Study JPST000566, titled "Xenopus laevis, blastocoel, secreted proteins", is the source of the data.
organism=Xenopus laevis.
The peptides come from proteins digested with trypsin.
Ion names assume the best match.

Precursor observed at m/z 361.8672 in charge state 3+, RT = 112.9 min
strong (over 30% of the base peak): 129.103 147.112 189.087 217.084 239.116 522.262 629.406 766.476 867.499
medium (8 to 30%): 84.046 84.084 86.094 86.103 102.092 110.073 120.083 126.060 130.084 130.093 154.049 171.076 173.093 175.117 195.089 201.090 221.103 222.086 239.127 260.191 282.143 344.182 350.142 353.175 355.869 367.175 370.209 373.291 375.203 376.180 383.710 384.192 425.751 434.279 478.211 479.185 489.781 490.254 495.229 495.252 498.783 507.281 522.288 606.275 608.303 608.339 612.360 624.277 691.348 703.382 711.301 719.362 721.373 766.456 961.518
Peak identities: 147.112 y(1), 260.191 y(2), 373.291 y(3), 629.406 y(5), 766.456 y(6), 867.499 y(7), 498.783 y(8)^2, 217.084 b(2), 711.301 b(6), 129.103 y(1)-H2O, 130.084 y(1)-NH3, 612.360 y(5)-NH3, 425.751 y(7)-NH3^2, 489.781 y(8)-H2O^2, 490.254 y(8)-NH3^2, 189.087 a(2), 355.869 precursor-H2O^3, 367.175 THQ internal, 370.209 QQI internal, 495.229 THQQ internal, 84.046 E-H2O immonium, 86.094 L/I immonium, 110.073 H immonium
Leading candidate: SETHQQILK (near certain)
PTMs: none | Elemental formula: C46H78N14O16 | Calculated mass: 1082.5720 Da | Matched intensity: 45% | Cleavages seen: 7 of 8